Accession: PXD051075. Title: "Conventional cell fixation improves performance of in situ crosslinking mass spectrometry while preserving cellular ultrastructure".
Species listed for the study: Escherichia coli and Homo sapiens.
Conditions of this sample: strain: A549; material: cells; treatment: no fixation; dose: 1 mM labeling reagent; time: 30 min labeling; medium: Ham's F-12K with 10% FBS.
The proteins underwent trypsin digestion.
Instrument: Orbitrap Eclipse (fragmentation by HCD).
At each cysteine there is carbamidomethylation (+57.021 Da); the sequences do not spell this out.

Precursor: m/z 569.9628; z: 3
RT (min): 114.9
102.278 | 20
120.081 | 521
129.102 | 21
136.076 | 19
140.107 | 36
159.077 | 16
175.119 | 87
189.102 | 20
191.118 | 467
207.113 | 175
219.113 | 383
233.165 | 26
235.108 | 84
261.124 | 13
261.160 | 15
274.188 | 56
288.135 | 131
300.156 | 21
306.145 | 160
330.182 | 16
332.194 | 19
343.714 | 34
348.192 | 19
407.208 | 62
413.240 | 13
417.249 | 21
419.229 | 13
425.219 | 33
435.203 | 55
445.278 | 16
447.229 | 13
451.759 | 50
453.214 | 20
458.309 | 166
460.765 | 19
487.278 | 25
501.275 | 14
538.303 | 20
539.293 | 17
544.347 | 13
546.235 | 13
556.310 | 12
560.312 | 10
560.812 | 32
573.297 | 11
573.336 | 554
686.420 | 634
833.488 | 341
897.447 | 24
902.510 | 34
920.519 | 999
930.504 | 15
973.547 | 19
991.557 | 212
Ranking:
  CSQAVYAAEK[Propionyl]VIGAGK (0.30)
Observed mass: 1706.867 Da
Interpreted peaks:
m/z 129.102: y1-H2O+
m/z 136.076: immonium Y
m/z 332.194: y4+
m/z 445.278: y5+
m/z 544.347: y6+
m/z 546.235: b5+